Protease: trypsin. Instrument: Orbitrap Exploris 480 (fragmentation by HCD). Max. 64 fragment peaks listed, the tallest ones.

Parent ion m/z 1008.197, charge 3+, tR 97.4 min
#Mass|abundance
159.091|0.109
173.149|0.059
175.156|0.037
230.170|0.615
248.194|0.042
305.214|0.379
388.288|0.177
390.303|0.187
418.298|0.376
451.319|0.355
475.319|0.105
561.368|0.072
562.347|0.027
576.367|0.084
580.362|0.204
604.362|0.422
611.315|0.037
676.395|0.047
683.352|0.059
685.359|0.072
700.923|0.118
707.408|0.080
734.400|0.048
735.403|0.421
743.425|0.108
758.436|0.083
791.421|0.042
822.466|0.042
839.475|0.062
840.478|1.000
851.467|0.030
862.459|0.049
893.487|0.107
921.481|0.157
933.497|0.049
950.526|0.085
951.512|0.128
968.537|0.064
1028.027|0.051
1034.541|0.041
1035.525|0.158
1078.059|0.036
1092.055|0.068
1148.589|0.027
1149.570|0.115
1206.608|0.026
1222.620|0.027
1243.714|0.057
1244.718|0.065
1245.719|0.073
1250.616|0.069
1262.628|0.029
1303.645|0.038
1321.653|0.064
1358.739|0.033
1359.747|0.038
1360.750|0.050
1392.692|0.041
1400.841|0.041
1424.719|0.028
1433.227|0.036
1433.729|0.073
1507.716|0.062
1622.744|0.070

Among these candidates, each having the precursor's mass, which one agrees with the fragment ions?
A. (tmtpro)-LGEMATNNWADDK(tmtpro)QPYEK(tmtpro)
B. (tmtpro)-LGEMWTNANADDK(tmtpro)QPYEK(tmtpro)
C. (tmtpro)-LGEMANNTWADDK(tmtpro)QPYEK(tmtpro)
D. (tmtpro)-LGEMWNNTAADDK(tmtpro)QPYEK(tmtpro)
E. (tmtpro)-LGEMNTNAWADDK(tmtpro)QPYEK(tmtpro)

D; (tmtpro)-LGEMWNNTAADDK(tmtpro)QPYEK(tmtpro). The number of matched b and y ions is 19 for A, 20 for B, 20 for C, 23 for D and 19 for E.

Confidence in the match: near certain, 99%
Peak assignments:
* 159.091 = W immonium
* 305.214 = tag ion
* 390.303 = a(1)
* 418.298 = b(1)
* 451.319 = y(1)
* 475.319 = b(2)
* 561.368 = K(tmtpro)Q internal
* 562.347 = y(2)-H2O
* 576.367 = a(3)
* 580.362 = y(2)
* 604.362 = b(3)
* 676.395 = DK(tmtpro)Q internal
* 700.923 = y(6)^2
* 707.408 = a(4)
* 734.400 = ADDK(tmtpro) internal
* 735.403 = b(4)
* 743.425 = y(3)
* 758.436 = y(7)^2
* 791.421 = DDK(tmtpro)Q internal
* 822.466 = y(4)-H2O
* 840.478 = y(4)
* 851.467 = y(9)^2
* 893.487 = a(5)
* 921.481 = b(5)
* 950.526 = y(5)-H2O
* 951.512 = y(5)-NH3
* 968.537 = y(5)
* 1028.027 = b(13)^2
* 1035.525 = b(6)
* 1092.055 = b(14)^2
* 1149.570 = b(7)
* 1222.620 = a(8)
* 1250.616 = b(8)
* 1303.645 = b(9)-H2O
* 1321.653 = b(9)
* 1392.692 = b(10)
* 1400.841 = y(6)
* 1507.716 = b(11)
* 1622.744 = b(12)